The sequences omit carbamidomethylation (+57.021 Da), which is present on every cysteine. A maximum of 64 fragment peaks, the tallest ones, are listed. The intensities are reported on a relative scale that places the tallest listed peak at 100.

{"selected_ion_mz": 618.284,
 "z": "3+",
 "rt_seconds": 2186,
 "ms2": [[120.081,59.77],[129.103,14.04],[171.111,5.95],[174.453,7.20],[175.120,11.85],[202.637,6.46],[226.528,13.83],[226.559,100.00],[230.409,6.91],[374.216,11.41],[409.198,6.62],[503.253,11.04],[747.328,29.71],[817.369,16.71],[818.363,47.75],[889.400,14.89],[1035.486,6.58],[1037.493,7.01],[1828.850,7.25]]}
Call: MVKEAEEFAAEDEAQR, 90%
Modified residues: none
Molecular formula: C77H121N21O30S
Theoretical neutral mass: 1851.8309 Da
Explained intensity: 56%
Bond coverage: 7 of 15
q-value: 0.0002
Neutral mass: 1851.830 Da
Residues the ladder does not order: M1-E7, E11-D12, A14-Q15
Peak assignments: 120.081: imm F, 175.120: y1, 374.216: y3, 409.198: b7(2+), 503.253: y4, 747.328: y6, 817.369: b7, 818.363: y7, 889.400: y8, 1035.486: b9

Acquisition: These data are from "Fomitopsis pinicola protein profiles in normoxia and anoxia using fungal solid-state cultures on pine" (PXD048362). Sample origin: Fomitopsis pinicola. Proteolysis was carried out with trypsin. The mass spectrometer was Orbitrap Exploris 480.